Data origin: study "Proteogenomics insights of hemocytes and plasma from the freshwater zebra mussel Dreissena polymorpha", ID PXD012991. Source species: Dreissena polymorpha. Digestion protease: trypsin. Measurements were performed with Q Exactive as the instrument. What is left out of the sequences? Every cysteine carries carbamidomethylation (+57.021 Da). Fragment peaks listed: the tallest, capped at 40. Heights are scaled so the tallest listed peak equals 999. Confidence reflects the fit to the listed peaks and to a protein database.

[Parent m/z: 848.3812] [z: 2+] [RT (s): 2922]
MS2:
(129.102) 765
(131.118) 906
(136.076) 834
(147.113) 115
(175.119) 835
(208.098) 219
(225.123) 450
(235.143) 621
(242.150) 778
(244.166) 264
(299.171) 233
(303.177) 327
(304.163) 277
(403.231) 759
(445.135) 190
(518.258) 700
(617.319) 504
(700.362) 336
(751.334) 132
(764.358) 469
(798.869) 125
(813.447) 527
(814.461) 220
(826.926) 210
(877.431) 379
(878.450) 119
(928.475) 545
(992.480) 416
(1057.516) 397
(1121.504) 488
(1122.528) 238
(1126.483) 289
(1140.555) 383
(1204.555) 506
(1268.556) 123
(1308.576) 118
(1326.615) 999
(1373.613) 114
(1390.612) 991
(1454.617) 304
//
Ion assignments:
y12-CH4SO+ 1390.612
y1+ 175.119
b2+ 242.150
y3+ 403.231
y4+ 518.258
y8-CH4SO+ 928.475
y7-CH4SO+ 813.447
y10-CH4SO+ 1204.555
y5+ 617.319
y9+ 1121.504
y6+ 764.358
b2-NH3+ 225.123
y8+ 992.480
y9-CH4SO+ 1057.516
y7+ 877.431
y6-CH4SO+ 700.362
y12+ 1454.617
y2+ 304.163
b3+ 299.171
y10+ 1268.556
Proposed sequence: LQGEM[Oxidation]EDLM[Oxidation]VDVER (confidence 0.99)
Mods: oxidation on M5 and oxidation on M9 | Formula: C68H114N18O28S2 | Monoisotopic mass: 1694.7491 Da | Precursor error: -0.8 ppm | Cleavages seen: 12 of 13 | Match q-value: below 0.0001 | Neutral mass: 1694.748 Da